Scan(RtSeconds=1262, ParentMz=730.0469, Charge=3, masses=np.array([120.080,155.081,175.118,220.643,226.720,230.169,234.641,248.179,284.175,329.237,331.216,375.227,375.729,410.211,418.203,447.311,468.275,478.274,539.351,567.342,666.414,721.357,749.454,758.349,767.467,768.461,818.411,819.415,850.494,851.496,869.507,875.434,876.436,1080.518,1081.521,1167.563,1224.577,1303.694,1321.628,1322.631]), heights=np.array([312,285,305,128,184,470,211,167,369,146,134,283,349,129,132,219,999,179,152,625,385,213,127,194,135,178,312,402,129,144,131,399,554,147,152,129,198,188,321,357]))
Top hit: [TMT6plex]-THVVTTPGSGFGPGGEGFVR
Confidence: confident
Chemical formula: C95[13C]4H151N26[15N]O29 | Monoisotopic mass: 2187.1276 Da | Intensity explained: 56% | Bonds covered: 9 of 19 | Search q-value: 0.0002 | Protein: LL-diaminopimelate aminotransferase, chloroplastic (DAP, Q93ZN9)
Peak assignments: 175.118 -> y1 | 478.274 -> y4 | 721.357 -> y7 | 818.411 -> y8 | 875.434 -> y9 | 331.216 -> b1 | 468.275 -> b2 | 234.641 -> b2++ | 567.342 -> b3 | 284.175 -> b3++ | 666.414 -> b4 | 749.454 -> b5-H2O | 375.227 -> b5-H2O++ | 850.494 -> b6-H2O | 539.351 -> a3 | 155.081 -> int. PG | 120.080 -> imm(F) | 230.169 -> cleaved tag

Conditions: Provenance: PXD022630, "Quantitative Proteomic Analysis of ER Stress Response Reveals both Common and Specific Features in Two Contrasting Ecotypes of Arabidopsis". The sample was prepared from Arabidopsis thaliana. Sample conditions: material: whole seedlings. Proteolysis was carried out with trypsin. MS instrument: Q Exactive | fragmentation: HCD.